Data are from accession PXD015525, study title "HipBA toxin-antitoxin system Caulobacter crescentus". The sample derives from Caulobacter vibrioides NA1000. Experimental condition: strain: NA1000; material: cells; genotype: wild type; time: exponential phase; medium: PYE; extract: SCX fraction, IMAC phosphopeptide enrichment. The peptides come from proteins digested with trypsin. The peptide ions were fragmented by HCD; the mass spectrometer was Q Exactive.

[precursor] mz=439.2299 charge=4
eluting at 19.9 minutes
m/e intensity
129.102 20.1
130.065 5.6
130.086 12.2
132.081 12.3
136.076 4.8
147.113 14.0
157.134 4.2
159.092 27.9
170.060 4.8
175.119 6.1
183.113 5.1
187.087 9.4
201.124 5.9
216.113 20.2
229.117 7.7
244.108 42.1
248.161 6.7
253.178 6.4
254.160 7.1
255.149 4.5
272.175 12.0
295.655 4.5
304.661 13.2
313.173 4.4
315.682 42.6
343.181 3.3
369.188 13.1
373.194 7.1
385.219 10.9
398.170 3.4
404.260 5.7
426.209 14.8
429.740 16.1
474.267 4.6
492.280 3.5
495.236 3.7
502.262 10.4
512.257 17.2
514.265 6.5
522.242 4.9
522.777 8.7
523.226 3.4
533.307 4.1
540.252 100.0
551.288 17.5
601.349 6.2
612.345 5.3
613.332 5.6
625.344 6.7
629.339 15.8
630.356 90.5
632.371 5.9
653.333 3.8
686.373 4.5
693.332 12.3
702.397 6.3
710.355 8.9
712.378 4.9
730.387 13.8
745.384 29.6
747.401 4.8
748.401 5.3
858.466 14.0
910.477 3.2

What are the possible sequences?
1. RPDGNIGWIDPERTK	0.99

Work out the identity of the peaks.
129.102 y1-H2O; 130.086 y1-NH3; 147.113 y1; 159.092 Imm-W; 201.124 internal ID-CO; 216.113 internal GW-CO; 229.117 internal ID; 244.108 internal GW; 248.161 y2; 254.160 b2; 315.682 y5 2+; 369.188 b3; 373.194 y6 2+; 404.260 y3; 426.209 b4; 429.740 y7 2+; 512.257 a5; 514.265 y8-NH3 2+; 522.242 b5-H2O; 522.777 y8 2+; 523.226 b5-NH3; 533.307 y4; 540.252 b5; 551.288 y9 2+; 612.345 y5-H2O; 613.332 y5-NH3; 625.344 a6; 630.356 y5; 653.333 b6; 693.332 b7-NH3; 710.355 b7; 745.384 y6; 858.466 y7

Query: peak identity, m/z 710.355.
For m/z 710.355, the assignment is b7: the first 7 residues (RPDGNIG), charge 1+.